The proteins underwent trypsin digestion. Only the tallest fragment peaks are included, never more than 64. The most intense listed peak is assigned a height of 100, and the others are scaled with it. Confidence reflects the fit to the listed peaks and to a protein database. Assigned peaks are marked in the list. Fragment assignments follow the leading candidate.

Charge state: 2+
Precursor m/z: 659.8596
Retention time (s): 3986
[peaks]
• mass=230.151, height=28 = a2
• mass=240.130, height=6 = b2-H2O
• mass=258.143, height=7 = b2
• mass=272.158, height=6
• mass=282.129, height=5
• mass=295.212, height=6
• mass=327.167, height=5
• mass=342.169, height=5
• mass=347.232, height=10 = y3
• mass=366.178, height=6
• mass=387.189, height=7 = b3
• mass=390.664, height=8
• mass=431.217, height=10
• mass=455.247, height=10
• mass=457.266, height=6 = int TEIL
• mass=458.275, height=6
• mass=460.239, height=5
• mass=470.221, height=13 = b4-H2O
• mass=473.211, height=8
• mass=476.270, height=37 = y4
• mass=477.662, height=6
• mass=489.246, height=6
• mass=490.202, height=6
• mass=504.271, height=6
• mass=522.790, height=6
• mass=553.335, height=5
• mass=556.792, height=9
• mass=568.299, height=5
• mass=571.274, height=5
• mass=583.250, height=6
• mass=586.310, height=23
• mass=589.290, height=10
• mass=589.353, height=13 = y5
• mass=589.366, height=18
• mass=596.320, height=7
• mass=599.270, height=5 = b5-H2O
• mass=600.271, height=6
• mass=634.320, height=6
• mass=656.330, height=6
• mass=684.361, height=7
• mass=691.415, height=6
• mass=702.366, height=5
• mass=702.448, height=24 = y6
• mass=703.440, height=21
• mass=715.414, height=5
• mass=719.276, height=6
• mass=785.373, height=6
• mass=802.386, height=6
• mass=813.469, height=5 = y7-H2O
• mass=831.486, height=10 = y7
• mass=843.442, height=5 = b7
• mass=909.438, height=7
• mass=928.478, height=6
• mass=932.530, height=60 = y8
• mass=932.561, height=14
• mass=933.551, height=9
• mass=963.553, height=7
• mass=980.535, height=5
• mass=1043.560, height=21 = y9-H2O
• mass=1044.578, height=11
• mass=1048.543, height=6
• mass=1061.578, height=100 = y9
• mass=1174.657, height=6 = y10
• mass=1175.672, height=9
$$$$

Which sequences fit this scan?
(+57.02)-SLETEILESLK
Confidence in the match: 85%

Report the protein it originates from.
Nestin (NES, P48681), residues 820 to 830.

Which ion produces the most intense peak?
The ion y9 accounts for m/z 1061.578: the last 9 residues (ETEILESLK), charge 1+.

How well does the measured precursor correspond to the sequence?
Referenced to the computed m/z of 659.8587, the error is +1.4 ppm.

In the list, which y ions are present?
y3, y4, y5, y6, y7, y8, y9 and y10.